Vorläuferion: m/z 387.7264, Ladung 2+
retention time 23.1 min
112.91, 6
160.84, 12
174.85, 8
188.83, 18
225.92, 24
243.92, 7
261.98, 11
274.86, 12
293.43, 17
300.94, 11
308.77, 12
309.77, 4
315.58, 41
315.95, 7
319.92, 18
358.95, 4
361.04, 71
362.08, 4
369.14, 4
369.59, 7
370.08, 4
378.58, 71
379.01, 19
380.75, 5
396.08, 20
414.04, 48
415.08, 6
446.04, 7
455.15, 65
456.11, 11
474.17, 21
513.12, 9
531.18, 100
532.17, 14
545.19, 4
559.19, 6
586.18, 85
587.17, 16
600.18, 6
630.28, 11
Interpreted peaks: {"174.85": "y1 +R", "261.98": "y2 +S", "361.04": "y3 +V", "474.17": "y4 +I", "531.18": "y5 +G", "630.28": "y6 +V", "315.58": "y6^2", "243.92": "b3 +GSV", "300.94": "b4 +G", "414.04": "b5 +I", "513.12": "b6 +V", "600.18": "b7 +S", "225.92": "b3-18", "396.08": "b5-18", "378.58": "precursor-18^2", "362.08": "y3+i", "415.08": "b5+i", "532.17": "y5+i"}
Candidate: GSVGIVSR 99%
Chemical formula: C32H59N11O11
Matched intensity: 58%
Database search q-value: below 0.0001

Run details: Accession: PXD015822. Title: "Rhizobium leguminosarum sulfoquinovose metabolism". Taxonomy: Rhizobium cf. leguminosarum. Sample details: material: whole cell lysate; treatment: sulfoquinovose. For digestion, trypsin was used. Acquisition details: instrument LTQ Orbitrap Elite, fragmentation CID. Fragments were measured at unit resolution, so match them within 0.5 m/z.